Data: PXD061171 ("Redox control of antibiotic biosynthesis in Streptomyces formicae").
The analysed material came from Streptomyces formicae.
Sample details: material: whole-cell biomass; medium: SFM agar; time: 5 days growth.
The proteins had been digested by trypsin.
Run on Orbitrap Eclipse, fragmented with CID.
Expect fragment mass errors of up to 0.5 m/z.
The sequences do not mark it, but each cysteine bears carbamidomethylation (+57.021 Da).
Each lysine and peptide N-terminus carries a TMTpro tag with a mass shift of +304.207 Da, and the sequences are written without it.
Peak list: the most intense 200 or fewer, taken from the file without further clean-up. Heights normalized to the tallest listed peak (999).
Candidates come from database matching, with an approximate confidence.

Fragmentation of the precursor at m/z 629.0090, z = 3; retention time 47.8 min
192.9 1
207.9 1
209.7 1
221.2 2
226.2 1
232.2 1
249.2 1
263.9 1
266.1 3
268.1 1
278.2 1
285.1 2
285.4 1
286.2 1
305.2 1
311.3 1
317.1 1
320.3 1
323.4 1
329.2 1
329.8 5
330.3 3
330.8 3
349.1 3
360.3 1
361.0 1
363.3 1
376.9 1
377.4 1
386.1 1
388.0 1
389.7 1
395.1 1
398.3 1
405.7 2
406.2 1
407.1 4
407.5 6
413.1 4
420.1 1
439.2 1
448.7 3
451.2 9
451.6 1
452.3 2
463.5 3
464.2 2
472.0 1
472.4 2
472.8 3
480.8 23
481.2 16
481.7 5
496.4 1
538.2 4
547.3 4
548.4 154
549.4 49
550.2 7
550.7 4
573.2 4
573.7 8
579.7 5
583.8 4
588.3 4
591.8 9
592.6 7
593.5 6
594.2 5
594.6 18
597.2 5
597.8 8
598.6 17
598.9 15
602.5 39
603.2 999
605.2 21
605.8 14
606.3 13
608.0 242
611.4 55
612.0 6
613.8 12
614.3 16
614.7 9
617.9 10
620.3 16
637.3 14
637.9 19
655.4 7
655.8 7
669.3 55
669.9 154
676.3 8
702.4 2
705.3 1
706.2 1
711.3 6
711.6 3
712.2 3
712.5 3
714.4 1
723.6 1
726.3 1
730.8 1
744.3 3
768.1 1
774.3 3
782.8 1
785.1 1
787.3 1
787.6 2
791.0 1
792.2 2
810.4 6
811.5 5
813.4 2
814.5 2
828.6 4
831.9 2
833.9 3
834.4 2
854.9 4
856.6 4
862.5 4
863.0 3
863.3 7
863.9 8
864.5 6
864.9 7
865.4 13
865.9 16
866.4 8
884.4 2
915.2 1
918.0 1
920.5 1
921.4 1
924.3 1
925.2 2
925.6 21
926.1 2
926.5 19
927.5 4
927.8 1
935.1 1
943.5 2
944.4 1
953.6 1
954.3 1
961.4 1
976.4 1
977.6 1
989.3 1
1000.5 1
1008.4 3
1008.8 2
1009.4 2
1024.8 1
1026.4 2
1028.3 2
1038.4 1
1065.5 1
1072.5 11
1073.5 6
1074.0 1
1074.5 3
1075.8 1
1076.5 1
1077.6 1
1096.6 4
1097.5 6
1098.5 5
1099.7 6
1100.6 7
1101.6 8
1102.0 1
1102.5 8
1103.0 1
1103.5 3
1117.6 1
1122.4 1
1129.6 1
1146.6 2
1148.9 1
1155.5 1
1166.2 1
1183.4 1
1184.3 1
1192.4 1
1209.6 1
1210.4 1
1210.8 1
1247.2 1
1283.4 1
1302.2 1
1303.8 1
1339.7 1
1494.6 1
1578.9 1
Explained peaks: y5 2+ at 480.8, y2 at 548.4, y2 iso1 at 549.4, b8 2+ at 605.2, b9 2+ at 669.3, b6 at 925.6
Top candidate: GSYVVDM[+15.9949]HQPK, 0.90
Molecular formula: C71[13C]14H135N17[15N]4O24S | Monoisotopic mass: 1884.0061 Da | Explained intensity: 13% | Bond coverage: 3 of 10 | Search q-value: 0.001 | Neutral mass: 1884.005 Da